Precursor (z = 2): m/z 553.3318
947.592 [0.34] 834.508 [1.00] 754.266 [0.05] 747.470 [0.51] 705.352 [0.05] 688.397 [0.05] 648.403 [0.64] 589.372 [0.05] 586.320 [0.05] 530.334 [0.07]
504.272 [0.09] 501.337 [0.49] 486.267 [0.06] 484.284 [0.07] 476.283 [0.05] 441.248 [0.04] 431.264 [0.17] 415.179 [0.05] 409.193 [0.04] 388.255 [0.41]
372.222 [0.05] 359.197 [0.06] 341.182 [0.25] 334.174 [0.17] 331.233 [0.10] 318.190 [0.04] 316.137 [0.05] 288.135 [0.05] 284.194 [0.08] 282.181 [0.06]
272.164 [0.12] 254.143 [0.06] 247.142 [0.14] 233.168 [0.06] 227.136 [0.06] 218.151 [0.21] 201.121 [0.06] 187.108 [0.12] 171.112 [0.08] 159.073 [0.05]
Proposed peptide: SALSVFLGLAK 99%
Mods: none
Bonds covered: 8 of 10
Protein: Long-chain fatty acid transport protein 5 (Slc27a5, Q9ES38)
Location: 186-196
Taxon: Rattus norvegicus
Observed mass: 1104.649 Da
Cleavage: one end was not made by the enzyme
Fragment annotation: y8 (834.508) | y6 (648.403) | y7 (747.470) | y5 (501.337) | y4 (388.255) | y9 (947.592) | b4-H2O (341.182) | y2 (218.151) | SVF internal (334.174) | FLGL internal (431.264) | VF internal (247.142) | SV internal (187.108) | b3 (272.164) | y3 (331.233) | LG internal (171.112) | b4 (359.197) | y2-NH3 (201.121)

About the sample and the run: Origin (species): Rattus norvegicus. Experimental condition: strain: Sprague-Dawley; material: liver tissue. The sample was digested using trypsin. Instrument: impact II.